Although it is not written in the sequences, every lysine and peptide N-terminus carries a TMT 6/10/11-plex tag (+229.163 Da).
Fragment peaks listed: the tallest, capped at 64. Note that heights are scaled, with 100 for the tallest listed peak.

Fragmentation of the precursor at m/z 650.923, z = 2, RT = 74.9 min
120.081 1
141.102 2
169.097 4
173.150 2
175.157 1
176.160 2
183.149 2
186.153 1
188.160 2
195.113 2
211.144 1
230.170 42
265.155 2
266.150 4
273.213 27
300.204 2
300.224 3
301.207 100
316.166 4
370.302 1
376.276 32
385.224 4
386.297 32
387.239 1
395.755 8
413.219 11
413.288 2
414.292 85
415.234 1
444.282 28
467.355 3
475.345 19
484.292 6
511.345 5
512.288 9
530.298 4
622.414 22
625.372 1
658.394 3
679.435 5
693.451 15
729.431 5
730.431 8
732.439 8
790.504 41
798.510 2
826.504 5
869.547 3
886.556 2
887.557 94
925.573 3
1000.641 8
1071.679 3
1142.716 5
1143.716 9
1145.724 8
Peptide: ALPPAFVK (prob. 99%)
Intensity explained: 87%; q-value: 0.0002; Organism: Drosophila melanogaster
Fragment annotation:
120.081 imm F
141.102 int. PA-28
169.097 int. PA
183.149 int. LP-28
195.113 int. PP
211.144 int. LP
230.170 tag ion
266.150 int. PPA
273.213 a(1)
301.207 b(1)
316.166 int. PAF
376.276 y(1)
386.297 a(2)
387.239 y(5)-17^2+
395.755 y(5)^2+
413.219 int. PPAF
414.292 b(2)
415.234 int. PAFV
444.282 y(6)^2+
475.345 y(2)
511.345 b(3)
512.288 int. PPAFV
622.414 y(3)
679.435 b(5)
693.451 y(4)
790.504 y(5)
798.510 a(6)
826.504 b(6)
887.557 y(6)
925.573 b(7)
1000.641 y(7)

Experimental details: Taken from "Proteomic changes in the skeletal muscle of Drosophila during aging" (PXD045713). organism=Drosophila melanogaster. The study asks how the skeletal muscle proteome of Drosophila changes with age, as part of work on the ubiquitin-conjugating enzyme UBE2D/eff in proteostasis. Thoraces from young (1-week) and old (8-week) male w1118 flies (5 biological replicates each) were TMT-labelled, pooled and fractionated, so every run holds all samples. Sample details: run type: fraction series; strain: w1118; material: thorax (skeletal muscle), male; mixed conditions: age 1 week and 8 weeks; fraction: 11. Proteins were digested with trypsin. The instrument in this experiment was Orbitrap Fusion; ions were fragmented by HCD.